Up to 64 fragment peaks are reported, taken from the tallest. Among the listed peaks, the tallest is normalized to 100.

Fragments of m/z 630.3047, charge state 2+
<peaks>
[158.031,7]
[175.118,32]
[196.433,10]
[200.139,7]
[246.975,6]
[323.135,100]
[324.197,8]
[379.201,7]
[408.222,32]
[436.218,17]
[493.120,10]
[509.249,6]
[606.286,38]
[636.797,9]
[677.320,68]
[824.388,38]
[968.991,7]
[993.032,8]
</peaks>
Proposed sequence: (-17.03)-QPNLFASASADR [0.90]
Mods: cyclisation to pyroglutamate on the N-terminus
Formula: C54H82N16O19
Calculated monoisotopic mass: 1258.5942 Da
Intensity explained: 79%
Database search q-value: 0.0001
Protein's organism: Caenorhabditis elegans
Neutral mass: 1258.595 Da
Explained peaks: [(175.118, "y1"), (606.286, "y6"), (677.320, "y7"), (824.388, "y8"), (323.135, "b3"), (436.218, "b4"), (408.222, "a4")]

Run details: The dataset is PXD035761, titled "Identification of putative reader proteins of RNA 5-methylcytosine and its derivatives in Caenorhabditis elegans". The material is from Caenorhabditis elegans. Sample details: material: whole worm lysate, RNA bait pulldown; time: gravid adult; medium: NGM plates with E. coli HB101. Digestion: trypsin. Measurements were performed with Q Exactive as the instrument. Fragments with a clear isotope pattern were recalculated as singly charged ions.